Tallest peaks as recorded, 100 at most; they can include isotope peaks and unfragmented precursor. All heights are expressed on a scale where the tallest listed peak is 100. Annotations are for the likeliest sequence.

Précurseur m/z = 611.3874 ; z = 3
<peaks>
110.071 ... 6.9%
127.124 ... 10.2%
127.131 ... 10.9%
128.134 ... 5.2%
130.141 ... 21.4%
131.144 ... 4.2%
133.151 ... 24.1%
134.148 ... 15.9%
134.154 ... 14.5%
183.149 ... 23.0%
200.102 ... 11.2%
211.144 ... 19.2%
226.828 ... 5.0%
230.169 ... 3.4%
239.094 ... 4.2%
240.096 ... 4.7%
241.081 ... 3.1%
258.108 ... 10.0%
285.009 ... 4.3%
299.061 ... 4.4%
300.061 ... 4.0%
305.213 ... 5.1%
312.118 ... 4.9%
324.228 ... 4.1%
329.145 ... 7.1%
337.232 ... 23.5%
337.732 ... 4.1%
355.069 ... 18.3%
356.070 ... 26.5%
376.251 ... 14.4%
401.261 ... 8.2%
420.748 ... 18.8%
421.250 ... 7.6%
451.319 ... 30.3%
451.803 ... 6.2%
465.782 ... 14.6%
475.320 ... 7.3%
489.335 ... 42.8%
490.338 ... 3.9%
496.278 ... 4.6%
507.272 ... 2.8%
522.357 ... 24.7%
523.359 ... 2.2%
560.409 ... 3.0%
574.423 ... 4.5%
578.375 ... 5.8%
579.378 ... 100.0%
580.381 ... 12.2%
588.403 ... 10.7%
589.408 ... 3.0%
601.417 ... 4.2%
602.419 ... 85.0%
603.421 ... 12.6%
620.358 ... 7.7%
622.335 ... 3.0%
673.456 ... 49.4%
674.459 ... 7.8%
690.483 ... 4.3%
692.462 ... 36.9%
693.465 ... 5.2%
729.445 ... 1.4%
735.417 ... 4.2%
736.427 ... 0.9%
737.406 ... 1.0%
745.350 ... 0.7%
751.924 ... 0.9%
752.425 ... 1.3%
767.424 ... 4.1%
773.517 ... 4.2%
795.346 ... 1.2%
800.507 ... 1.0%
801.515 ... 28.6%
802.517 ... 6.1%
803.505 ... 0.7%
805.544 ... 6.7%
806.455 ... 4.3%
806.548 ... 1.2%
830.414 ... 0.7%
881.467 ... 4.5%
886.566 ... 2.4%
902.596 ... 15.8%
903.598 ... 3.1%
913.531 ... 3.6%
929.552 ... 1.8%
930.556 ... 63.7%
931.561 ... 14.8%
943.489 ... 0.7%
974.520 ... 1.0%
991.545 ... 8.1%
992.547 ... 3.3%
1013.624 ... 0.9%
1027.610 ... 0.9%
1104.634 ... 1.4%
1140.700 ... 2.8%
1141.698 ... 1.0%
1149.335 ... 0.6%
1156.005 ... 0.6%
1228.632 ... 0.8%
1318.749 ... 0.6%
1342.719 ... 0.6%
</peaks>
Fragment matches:
ion	m/z
reporter ion	127.124
reporter ion	127.131
reporter ion	128.134
reporter ion	130.141
reporter ion	131.144
reporter ion	133.151
reporter ion	134.148
reporter ion	134.154
internal PL-CO	183.149
internal AQ	200.102
internal PL	211.144
internal QE-H2O	240.096
internal QE	258.108
intact tag	305.213
internal PLL	324.228
internal AQE	329.145
b1	376.251
y1	451.319
y6++	451.803
b2	489.335
b2 isotope	490.338
y2	522.357
y2 isotope	523.359
a3	574.423
y3	579.378
y3 isotope	580.381
b3	602.419
b3 isotope	603.421
b4	673.456
b4 isotope	674.459
y4	692.462
y4 isotope	693.465
a5	773.517
b5	801.515
b5 isotope	802.517
y5	805.544
y5 isotope	806.548
y6	902.596
y6 isotope	903.598
b6-NH3	913.531
b6	930.556
b6 isotope	931.561
y7-H2O	1013.624
b7	1027.610
b8	1140.700
b8 isotope	1141.698
Peptide candidates:
  [TMTpro]-ALIAQEPLLGAK[TMTpro] [99%]
Error: -1.3 ppm
Explained intensity: 75%
Bonds covered: 11 of 11
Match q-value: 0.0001
Precursor neutral mass: 1831.140 Da
Order taken from the database: none

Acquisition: Cleaved with trypsin. The spectra were recorded on Orbitrap Fusion Lumos.